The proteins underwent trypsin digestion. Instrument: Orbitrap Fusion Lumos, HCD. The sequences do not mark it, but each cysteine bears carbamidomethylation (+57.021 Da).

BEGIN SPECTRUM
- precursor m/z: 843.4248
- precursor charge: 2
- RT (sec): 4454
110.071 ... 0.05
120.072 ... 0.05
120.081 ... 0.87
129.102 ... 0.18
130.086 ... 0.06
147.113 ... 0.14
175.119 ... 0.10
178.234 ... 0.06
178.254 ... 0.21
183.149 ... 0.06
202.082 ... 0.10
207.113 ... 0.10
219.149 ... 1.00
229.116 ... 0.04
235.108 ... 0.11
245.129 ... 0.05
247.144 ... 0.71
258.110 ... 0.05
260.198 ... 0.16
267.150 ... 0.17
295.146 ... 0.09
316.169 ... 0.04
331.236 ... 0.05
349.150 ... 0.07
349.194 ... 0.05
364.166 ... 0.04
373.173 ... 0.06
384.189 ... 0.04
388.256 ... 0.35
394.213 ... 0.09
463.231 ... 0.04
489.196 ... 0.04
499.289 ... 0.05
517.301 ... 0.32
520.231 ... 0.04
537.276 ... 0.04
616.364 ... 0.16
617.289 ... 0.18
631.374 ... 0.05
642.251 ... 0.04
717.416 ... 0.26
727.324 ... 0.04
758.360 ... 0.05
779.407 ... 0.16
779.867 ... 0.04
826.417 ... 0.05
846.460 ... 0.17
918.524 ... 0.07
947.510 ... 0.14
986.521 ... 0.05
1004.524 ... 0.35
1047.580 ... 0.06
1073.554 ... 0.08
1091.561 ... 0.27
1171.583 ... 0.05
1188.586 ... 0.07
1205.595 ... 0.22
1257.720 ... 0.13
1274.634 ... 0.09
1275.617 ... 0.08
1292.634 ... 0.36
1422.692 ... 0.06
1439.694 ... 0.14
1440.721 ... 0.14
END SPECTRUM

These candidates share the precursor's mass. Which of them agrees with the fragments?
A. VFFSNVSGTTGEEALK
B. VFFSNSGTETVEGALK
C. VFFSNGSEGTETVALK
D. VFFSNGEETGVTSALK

B fits best. Matched fragment ions of the b and y series: 9 for A, 16 for B, 10 for C and 9 for D.

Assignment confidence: 99%
Assigned peaks: {"Imm-F": 120.081, "y1-H2O": 129.102, "y1-NH3": 130.086, "y1": 147.113, "internal-SN": 202.082, "internal-FS-CO": 207.113, "a2": 219.149, "internal-VE": 229.116, "internal-FS": 235.108, "b2": 247.144, "internal-EGA": 258.110, "y2": 260.198, "internal-FF-CO": 267.150, "internal-FF": 295.146, "y3": 331.236, "internal-FSN": 349.150, "y4": 388.256, "b3": 394.213, "b4-H2O": 463.231, "y5-H2O": 499.289, "y5": 517.301, "y11-H2O++": 537.276, "y6": 616.364, "y7": 717.416, "y8": 846.460, "y9": 947.510, "y10-H2O": 986.521, "y10": 1004.524, "y11-H2O": 1073.554, "y11": 1091.561, "y12-NH3": 1188.586, "y12": 1205.595, "y13-H2O": 1274.634, "y13-NH3": 1275.617, "y13": 1292.634, "y14-NH3": 1422.692, "y14": 1439.694}